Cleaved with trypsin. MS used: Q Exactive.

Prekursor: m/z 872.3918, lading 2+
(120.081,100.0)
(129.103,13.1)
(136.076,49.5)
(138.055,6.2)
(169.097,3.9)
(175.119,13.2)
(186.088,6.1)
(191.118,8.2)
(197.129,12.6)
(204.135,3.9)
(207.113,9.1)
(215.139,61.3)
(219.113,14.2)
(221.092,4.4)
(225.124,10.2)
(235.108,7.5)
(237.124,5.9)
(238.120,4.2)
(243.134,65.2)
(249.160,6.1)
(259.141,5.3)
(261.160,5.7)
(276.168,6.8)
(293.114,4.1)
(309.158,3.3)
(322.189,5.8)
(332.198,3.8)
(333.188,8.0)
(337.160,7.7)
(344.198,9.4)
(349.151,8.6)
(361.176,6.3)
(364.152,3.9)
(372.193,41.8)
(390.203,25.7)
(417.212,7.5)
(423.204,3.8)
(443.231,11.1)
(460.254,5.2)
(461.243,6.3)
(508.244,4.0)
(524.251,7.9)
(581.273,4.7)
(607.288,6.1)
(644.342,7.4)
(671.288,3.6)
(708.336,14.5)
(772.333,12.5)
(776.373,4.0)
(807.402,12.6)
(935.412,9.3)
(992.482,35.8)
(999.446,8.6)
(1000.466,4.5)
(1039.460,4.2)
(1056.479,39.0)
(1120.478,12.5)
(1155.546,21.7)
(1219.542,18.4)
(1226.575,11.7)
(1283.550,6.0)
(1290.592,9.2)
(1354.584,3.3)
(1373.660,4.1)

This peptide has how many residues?
Residues: 14.

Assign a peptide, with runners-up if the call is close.
ELFAYGQYTM[Oxidation]TM[Oxidation]TR
Conf.: secure
Could also be: -

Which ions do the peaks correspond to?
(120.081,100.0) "imm F"
(129.103,13.1) "unknown"
(136.076,49.5) "imm Y"
(138.055,6.2) "unknown"
(169.097,3.9) "unknown"
(175.119,13.2) "y1"
(186.088,6.1) "int. GQ"
(191.118,8.2) "int. FA-CO"
(197.129,12.6) "unknown"
(204.135,3.9) "unknown"
(207.113,9.1) "int. AY-CO"
(215.139,61.3) "a2"
(219.113,14.2) "int. FA"
(221.092,4.4) "int. YG"
(225.124,10.2) "b2-H2O"
(235.108,7.5) "int. AY"
(237.124,5.9) "unknown"
(238.120,4.2) "unknown"
(243.134,65.2) "b2"
(249.160,6.1) "unknown"
(259.141,5.3) "y2-NH3"
(261.160,5.7) "int. LF"
(276.168,6.8) "y2"
(293.114,4.1) "unknown"
(309.158,3.3) "unknown"
(322.189,5.8) "unknown"
(332.198,3.8) "int. LFA"
(333.188,8.0) "unknown"
(337.160,7.7) "unknown"
(344.198,9.4) "unknown"
(349.151,8.6) "int. YGQ"
(361.176,6.3) "unknown"
(364.152,3.9) "unknown"
(372.193,41.8) "b3-H2O"
(390.203,25.7) "b3"
(417.212,7.5) "unknown"
(423.204,3.8) "y3"
(443.231,11.1) "b4-H2O"
(460.254,5.2) "y4-CH4SO"
(461.243,6.3) "b4"
(508.244,4.0) "unknown"
(524.251,7.9) "y4"
(581.273,4.7) "unknown"
(607.288,6.1) "y5-CH4SO"
(644.342,7.4) "unknown"
(671.288,3.6) "y5"
(708.336,14.5) "y6-CH4SO"
(772.333,12.5) "y6"
(776.373,4.0) "unknown"
(807.402,12.6) "unknown"
(935.412,9.3) "y7"
(992.482,35.8) "unknown"
(999.446,8.6) "unknown"
(1000.466,4.5) "unknown"
(1039.460,4.2) "unknown"
(1056.479,39.0) "b9-NH3"
(1120.478,12.5) "y9"
(1155.546,21.7) "unknown"
(1219.542,18.4) "y10-CH4SO"
(1226.575,11.7) "unknown"
(1283.550,6.0) "y10"
(1290.592,9.2) "y11-CH4SO"
(1354.584,3.3) "y11"
(1373.660,4.1) "unknown"

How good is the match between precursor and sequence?
m/z (calc) = 872.3895; error = +2.7 ppm.

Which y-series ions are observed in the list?
y1, y2, y3, y4, y5, y6, y7, y9, y10 and y11.

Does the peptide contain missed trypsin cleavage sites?
It has none.